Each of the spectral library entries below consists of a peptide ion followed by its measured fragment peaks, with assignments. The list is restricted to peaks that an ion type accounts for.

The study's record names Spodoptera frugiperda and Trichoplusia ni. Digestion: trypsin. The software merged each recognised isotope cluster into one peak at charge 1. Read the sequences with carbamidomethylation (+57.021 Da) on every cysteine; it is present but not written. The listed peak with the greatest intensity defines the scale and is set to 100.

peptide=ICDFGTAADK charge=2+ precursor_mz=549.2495
[120.081, 3] "immonium F"|[129.102, 5] "y1-H2O+"|[133.043, 3] "immonium C(cam)"|[147.113, 7] "y1+"|[246.126, 5] "a2+"|[274.121, 7] "b2+"|[276.066, 15] "int(CD)"|[333.175, 8] "y3+"|
[389.151, 8] "b3+"|[404.217, 7] "y4+"|[483.706, 5] "y9-H2O++"|[492.699, 5] "y9++"|[505.267, 4] "y5+"|[562.286, 24] "y6+"|[691.349, 5] "y7-H2O+"|[709.353, 41] "y7+"|
[824.381, 92] "y8+"|[984.409, 100] "y9+"
Estimated probability: 99%

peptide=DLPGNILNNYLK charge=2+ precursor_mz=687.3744
[129.103, 4] "y1-H2O+"|[136.076, 19] "immonium Y"|[147.112, 5] "y1+"|[155.082, 7] "int(PG)"|[201.124, 22] "a2+"|[260.197, 4] "y2+"|[269.125, 18] "int(PGN)"|[382.207, 3] "int(LPGN)"|
[537.312, 4] "y4+"|[651.352, 11] "y5+"|[764.432, 37] "y6+"|[877.512, 8] "y7+"|[991.543, 8] "y8+"|[1048.575, 33] "y9+"|[1145.638, 100] "y10+"
Estimated probability: 99%

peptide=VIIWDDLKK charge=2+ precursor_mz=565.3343
[129.102, 9] "y1-H2O+"|[147.112, 6] "y1+"|[159.091, 8] "immonium W"|[185.165, 65] "a2+"|[199.180, 8] "int(II-CO)"|[213.160, 38] "b2+"|[227.176, 2] "int(II)"|[272.177, 2] "int(IW-CO)"|
[275.208, 7] "y2+"|[300.172, 2] "int(IW)"|[388.293, 7] "y3+"|[417.140, 3] "int(WDD)"|[459.258, 11] "y7++"|[503.320, 6] "y4+"|[530.224, 12] "int(IWDD)"|[618.346, 24] "y5+"|
[804.425, 66] "y6+"|[917.509, 100] "y7+"
Estimated probability: 99%